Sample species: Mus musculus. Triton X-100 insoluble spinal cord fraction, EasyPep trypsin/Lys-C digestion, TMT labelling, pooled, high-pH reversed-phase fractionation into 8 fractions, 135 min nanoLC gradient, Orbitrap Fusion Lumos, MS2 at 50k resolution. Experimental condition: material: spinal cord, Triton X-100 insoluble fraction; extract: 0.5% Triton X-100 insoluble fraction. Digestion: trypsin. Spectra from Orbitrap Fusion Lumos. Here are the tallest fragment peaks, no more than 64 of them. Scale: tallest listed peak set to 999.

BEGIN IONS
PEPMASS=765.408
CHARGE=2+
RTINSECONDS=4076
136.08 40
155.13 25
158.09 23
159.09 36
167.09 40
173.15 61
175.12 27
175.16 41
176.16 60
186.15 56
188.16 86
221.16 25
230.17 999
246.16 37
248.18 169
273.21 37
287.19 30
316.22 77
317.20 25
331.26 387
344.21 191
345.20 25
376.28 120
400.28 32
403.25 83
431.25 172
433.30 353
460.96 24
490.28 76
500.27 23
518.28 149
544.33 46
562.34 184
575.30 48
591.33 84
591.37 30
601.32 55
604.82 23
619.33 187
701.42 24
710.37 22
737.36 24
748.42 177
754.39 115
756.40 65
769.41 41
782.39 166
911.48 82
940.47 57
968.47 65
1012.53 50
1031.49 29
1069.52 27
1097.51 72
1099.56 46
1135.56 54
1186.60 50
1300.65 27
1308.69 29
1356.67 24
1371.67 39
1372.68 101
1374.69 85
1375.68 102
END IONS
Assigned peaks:
* 376.28 = y1 +K(tmt)
* 433.30 = y2 +G
* 562.34 = y3 +E
* 748.42 = y4 +W
* 911.48 = y5 +Y
* 1012.53 = y6 +T
* 1099.56 = y7 +S
* 1186.60 = y8 +S
* 344.21 = b1 +(tmt)-N
* 431.25 = b2 +S
* 518.28 = b3 +S
* 619.33 = b4 +T
* 782.39 = b5 +Y
* 968.47 = b6 +W
* 1097.51 = b7 +E
* 544.33 = y3-H2O
* 500.27 = b3-H2O
* 601.32 = b4-H2O
* 316.22 = a1
* 403.25 = a2
* 490.28 = a3
* 591.33 = a4
* 754.39 = a5
* 940.47 = a6
* 1069.52 = a7
* 756.40 = p-H2O²⁺
* 136.08 = immonium Y
* 159.09 = immonium W
* 230.17 = intact tag
Leading candidate: (tmt)-NSSTYWEGK(tmt)
Confidence: secure, 99%
Modifications: a TMT 6/10/11-plex tag on the N-terminus and a TMT 6/10/11-plex tag on K9; Share of listed intensity explained: 67%; Bond coverage: 8 of 8; Precursor neutral mass: 1528.801 Da